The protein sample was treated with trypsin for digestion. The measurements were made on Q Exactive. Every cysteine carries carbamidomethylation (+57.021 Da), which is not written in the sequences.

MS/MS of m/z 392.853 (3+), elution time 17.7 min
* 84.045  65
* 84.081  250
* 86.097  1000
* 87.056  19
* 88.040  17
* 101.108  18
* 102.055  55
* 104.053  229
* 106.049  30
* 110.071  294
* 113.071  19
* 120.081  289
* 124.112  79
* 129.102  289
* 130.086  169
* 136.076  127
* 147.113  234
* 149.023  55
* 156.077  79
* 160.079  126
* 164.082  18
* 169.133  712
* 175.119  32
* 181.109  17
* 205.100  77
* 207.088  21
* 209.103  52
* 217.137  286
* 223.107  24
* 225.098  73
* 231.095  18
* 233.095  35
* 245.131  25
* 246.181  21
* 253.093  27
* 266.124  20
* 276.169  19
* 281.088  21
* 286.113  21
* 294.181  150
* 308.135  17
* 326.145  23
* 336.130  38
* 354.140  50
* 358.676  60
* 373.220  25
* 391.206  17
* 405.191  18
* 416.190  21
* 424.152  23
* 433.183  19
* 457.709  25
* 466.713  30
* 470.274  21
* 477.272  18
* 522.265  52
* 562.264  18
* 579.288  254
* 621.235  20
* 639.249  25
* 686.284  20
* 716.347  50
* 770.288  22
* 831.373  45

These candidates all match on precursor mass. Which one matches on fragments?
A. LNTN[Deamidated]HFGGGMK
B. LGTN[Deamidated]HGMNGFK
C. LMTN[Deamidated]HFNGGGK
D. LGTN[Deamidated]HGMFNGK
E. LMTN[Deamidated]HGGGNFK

(E)
b and y ions matched to peaks: 1 for A, 2 for B, 8 for C, 1 for D and 10 for E.

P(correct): 0.99
Labelled peaks: {"K-NH3 immonium": 84.081, "L/I immonium": 86.097, "N immonium": 87.056, "K immonium": 101.108, "M immonium": 104.053, "H immonium": 110.071, "F immonium": 120.081, "y1-H2O": 129.102, "y1-NH3": 130.086, "y1": 147.113, "internal MT-CO": 205.100, "a2": 217.137, "internal N[Deamidated]H-CO": 225.098, "internal MT": 233.095, "b2": 245.131, "internal N[Deamidated]H": 253.093, "y2-H2O": 276.169, "internal GGGN": 286.113, "y2": 294.181, "internal TN[Deamidated]H-H2O": 336.130, "internal TN[Deamidated]H": 354.140, "y7++": 358.676, "y8++": 416.190, "b9-H2O++": 433.183, "y9-H2O++": 457.709, "y9++": 466.713, "y5": 522.265, "y6-NH3": 562.264, "y6": 579.288, "y7": 716.347, "y8": 831.373}